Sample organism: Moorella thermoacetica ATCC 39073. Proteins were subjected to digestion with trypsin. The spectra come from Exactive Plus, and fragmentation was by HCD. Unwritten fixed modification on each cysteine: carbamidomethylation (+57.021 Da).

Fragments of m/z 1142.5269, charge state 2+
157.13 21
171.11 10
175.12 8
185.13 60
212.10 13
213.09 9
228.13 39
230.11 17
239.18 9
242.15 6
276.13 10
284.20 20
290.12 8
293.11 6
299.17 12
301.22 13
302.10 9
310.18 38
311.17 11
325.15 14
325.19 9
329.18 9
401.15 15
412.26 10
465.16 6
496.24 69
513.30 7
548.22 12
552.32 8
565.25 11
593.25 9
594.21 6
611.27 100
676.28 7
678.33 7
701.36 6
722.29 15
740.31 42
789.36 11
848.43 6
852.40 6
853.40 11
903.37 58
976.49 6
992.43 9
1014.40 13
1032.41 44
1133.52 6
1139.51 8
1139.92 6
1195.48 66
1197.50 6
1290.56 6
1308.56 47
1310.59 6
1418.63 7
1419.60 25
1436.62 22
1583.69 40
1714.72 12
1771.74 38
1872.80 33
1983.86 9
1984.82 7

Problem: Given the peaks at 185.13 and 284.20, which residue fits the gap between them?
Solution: The peaks are 99.07 apart, matching valine (V) with residue mass 99.07.

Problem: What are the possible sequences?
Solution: LAVQTGMFQLYEYEN[+0.9840]GEYK - 0.99

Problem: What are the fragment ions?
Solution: y5 at 611.27, y4 at 496.24, y9 at 1195.48, b2 at 185.13, y7 at 903.37, y10 at 1308.56, y8 at 1032.41, y6 at 740.31, y12 at 1583.69, int VQ at 228.13, y2 at 310.18, y14 at 1771.74, y15 at 1872.80, y11-NH3 at 1419.60, y11 at 1436.62, a2 at 157.13, b3 at 284.20, int QT at 230.11, y6-H2O at 722.29, int QT-H2O at 212.10, y8-H2O at 1014.40, int AVQ at 299.17, y13 at 1714.72, int VQT-H2O at 311.17, b4 at 412.26, int AV at 171.11, int FQ at 276.13, int EN[+0.9840]G at 302.10, y5-H2O at 593.25, int VQT at 329.18, b6-H2O at 552.32, int TGM at 290.12, b5 at 513.30, b9 at 976.49, int QL at 242.15, int YE at 293.11, b7 at 701.36, b8 at 848.43, precursor-H2O^2 at 1133.52, int YEN[+0.9840]G at 465.16

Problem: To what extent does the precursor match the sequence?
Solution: Calculated m/z 1142.5276 implies an error of -0.6 ppm.

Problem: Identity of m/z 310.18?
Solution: Assignment for m/z 310.18: y2, i.e. the last 2 residues (YK), charge 1+.

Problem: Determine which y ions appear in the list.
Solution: y2, y4, y5, y6, y7, y8, y9, y10, y11, y12, y13, y14 and y15.

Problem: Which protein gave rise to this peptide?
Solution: Oxalate oxidoreductase subunit beta (Moth_1591, Q2RI42), residues 242 to 260.